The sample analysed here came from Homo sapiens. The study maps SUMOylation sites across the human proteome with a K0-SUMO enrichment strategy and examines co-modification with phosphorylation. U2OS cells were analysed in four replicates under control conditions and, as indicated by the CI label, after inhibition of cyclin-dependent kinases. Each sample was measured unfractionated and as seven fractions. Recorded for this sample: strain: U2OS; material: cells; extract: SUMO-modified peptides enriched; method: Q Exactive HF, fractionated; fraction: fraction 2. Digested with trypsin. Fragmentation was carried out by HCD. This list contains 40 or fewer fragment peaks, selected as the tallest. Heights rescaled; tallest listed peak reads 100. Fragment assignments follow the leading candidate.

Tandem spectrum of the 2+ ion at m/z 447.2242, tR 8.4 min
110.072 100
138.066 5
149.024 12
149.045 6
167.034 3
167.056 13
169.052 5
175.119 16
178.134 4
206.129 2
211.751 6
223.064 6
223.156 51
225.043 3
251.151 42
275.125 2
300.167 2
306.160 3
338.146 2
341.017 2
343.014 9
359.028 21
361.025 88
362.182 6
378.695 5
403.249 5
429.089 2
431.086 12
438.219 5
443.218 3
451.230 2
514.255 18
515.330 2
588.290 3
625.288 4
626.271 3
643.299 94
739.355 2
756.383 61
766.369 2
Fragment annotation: 175.119 y1 +R | 306.160 y2 +M | 443.218 y3 +H | 514.255 y4 +A | 643.299 y5 +E | 756.383 y6 +L | 378.695 y6++ | 251.151 b2 +HL | 451.230 b4 +EA | 588.290 b5 +H | 625.288 y5-H2O | 626.271 y5-NH3 | 739.355 y6-NH3 | 362.182 b3-H2O | 223.156 a2 | 438.219 precursor-H2O++ | 338.146 int EAH | 110.072 imm H
First choice: HLEAHMR
P(correct): 99%
Error: +0.1 ppm
Cleavages seen: 6 of 6
Protein's organism: Homo sapiens
Residues the ladder does not order: none